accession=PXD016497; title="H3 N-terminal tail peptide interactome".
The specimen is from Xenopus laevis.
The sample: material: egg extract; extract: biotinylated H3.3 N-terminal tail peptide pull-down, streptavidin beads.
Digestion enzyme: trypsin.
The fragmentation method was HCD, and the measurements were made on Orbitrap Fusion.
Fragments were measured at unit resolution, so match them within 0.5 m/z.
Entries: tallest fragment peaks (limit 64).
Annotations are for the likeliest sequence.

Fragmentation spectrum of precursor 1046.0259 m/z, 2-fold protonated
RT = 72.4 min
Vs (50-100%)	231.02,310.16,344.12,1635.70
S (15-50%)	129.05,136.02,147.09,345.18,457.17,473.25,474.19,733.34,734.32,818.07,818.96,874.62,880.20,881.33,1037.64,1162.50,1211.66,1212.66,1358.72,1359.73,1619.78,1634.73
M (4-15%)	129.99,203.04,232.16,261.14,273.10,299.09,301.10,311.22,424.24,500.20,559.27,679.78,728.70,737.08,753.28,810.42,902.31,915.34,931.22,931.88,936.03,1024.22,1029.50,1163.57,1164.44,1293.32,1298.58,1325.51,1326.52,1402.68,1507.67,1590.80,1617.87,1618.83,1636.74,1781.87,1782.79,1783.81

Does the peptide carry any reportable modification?
Negative.

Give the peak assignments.
129.05 = y1-H2O | 136.02 = Y immonium | 147.09 = y1 | 203.04 = a2 | 231.02 = b2 | 310.16 = y2 | 344.12 = b3 | 457.17 = b4 | 473.25 = y3 | 733.34 = y5 | 818.07 = y13++ | 874.62 = y14++ | 931.22 = y15++ | 1211.66 = b11 | 1358.72 = b12 | 1359.73 = b12 13C | 1590.80 = a14 | 1618.83 = b14 | 1634.73 = y13 | 1781.87 = b15

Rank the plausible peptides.
TELLPLSGREDFPYYYK 0.99

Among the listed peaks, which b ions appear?
b2, b3, b4, b11, b12, b14 and b15.